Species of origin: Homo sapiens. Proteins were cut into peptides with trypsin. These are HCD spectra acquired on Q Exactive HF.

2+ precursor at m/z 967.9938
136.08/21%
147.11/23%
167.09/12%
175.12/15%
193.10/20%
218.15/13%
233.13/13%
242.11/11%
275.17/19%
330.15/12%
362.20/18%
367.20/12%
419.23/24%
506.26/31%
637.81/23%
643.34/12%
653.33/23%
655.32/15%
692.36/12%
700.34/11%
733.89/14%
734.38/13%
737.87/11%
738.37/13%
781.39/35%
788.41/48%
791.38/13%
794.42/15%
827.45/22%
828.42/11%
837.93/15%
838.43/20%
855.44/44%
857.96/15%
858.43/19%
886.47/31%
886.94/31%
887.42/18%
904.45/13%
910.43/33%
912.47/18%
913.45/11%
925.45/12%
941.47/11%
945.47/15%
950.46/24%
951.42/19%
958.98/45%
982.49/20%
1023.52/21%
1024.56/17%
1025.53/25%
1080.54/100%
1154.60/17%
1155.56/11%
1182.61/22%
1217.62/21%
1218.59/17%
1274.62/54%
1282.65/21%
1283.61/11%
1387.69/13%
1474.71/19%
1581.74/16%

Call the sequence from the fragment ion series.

For the precursor at m/z 967.9938 in charge state 2+, the neutral mass is 1933.973 Da.

We read the y series from the C-terminus, starting from water plus a proton (19.018):
y1 147.11: +128.09 = K
y2 218.15: +71.04 = A
y3 275.17: +57.02 = G
y4 362.20: +87.03 = S
y5 419.23: +57.03 = G
y6 506.26: +87.03 = S
y7 653.33: +147.07 = F
y? 781.39: +128.06 = possibly Q, or A + G (order not shown)
y? 910.43: +129.04 = E
y? 1023.52: +113.09 = L/I
y? 1080.54: +57.02 = G
y? 1274.62: +194.08 = H(+57.02)
y? 1387.69: +113.07 = L/I
What remains between the final y ion and the whole peptide (MH+)? 547.29 = an unresolved gap

Beginning at a proton (1.007), read the b ions from the N-terminus:
b? 855.44: +854.43 = an unresolved gap
b? 912.47: +57.03 = G
b? 1154.60: +242.13 = possibly E + L/I, or K + N (order not shown)
b? 1282.65: +128.05 = possibly Q, or A + G (order not shown)

Reading, N- to C-terminus: <gap 547.29>LH(+57.02)GLE<gap 128.05>FSGSGAK (unresolved stretches are given as masses). Any L could be I.

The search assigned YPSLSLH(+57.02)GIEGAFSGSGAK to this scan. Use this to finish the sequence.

547.29 = YPSLS (calculated 547.264)
128.05 = GA (calculated 128.059)
Calculated mass 1933.953 Da; observed 1933.973 Da.

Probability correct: 90%
Fragment matches: 136.08: immonium Y | 147.11: y1 | 218.15: y2 | 233.13: a2 | 275.17: y3 | 330.15: b3-H2O | 362.20: y4 | 419.23: y5 | 506.26: y6 | 637.81: y13++ | 643.34: b6-H2O | 653.33: y7 | 737.87: y15++ | 738.37: y15++ isotope | 781.39: y9 | 794.42: y16++ | 827.45: a7 | 837.93: y17++ | 838.43: y17++ isotope | 855.44: b7 | 910.43: y10 | 912.47: b8 | 958.98: precursor-H2O++ | 1023.52: y11 | 1025.53: b9 | 1080.54: y12 | 1154.60: b10 | 1274.62: y13 | 1282.65: b12 | 1387.69: y14